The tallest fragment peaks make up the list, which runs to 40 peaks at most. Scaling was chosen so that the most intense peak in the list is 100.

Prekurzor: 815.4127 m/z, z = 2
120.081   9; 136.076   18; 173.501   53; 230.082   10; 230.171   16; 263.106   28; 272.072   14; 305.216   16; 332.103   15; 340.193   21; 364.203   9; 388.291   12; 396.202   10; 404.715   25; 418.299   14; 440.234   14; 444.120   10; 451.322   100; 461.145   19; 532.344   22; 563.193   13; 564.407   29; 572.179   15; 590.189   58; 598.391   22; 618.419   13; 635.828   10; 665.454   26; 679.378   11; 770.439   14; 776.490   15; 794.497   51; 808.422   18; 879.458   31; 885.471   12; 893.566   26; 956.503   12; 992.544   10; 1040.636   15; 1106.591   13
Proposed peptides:
- (ac)-SC(cam)GNEFVETLK(tmtpro) [99%]
Mods: acetylation on the N-terminus, carbamidomethylation on C2 and a TMTpro tag on K11 | Error: +4.2 ppm | Matched intensity: 49% | Backbone bonds with an ion: 7 of 10 | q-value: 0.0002 | Protein: HAUS augmin-like complex subunit 3 (Haus3, Q8QZX2) | Precursor neutral mass: 1628.811 Da | Order not fixed by the main ion series: S1-N4
Fragment assignments:
120.08 imm F
272.07 b2-H2O
305.22 tag ion
332.10 internal-C(cam)GN
444.12 b4-NH3
451.32 y1
461.15 b4
564.41 y2
572.18 b5-H2O
590.19 b5
665.45 y3
776.49 y4-H2O
794.50 y4
893.57 y5
1040.64 y6

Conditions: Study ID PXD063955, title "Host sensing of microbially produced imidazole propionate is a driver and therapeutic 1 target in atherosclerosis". In terms of species, the sample is from Mus musculus. enzyme=trypsin. Precursors were fragmented using HCD; instrument: Orbitrap Fusion.